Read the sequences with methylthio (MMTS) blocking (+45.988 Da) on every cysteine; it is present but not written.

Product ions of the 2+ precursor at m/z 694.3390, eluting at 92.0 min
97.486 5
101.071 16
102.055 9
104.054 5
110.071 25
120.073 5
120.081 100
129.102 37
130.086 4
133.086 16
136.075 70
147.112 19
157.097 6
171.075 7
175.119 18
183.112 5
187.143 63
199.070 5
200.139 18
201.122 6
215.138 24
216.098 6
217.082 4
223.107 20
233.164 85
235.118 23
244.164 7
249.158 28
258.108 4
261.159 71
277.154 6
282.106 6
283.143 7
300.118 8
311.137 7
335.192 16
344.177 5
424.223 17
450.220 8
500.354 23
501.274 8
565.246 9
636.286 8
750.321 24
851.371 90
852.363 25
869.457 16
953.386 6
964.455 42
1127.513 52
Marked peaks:
immonium F	120.081
y8	851.371
a2	233.164
b2	261.159
immonium Y	136.075
internal IT-CO	187.143
y10	1127.513
y9	964.455
y1-H2O	129.102
internal YI-CO	249.158
internal IT	215.138
y7	750.321
y1	147.112
b3	424.223
y3	335.192
y5	565.246
y4	450.220
y6	636.286
internal FY	311.137
internal FY-CO	283.143
internal YI	277.154
internal TN	216.098
y1-NH3	130.086
Interpretation: LFYITNADDSTK
Estimated probability: 0.99
Molecular formula: C62H94N14O22
Precursor mass error: -2.4 ppm
Share of listed intensity explained: 73%
Bond coverage: 9 of 11
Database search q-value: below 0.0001
Protein match: Regulatory protein SIR3 (SIR3, P06701)
Residues: 574-585
Taxon: Saccharomyces cerevisiae
Residues the ladder does not order: L1-F2, S10-T11

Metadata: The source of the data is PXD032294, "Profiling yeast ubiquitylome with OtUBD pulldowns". The sample under study is from Saccharomyces cerevisiae. Enzyme: trypsin. The instrument was Q Exactive.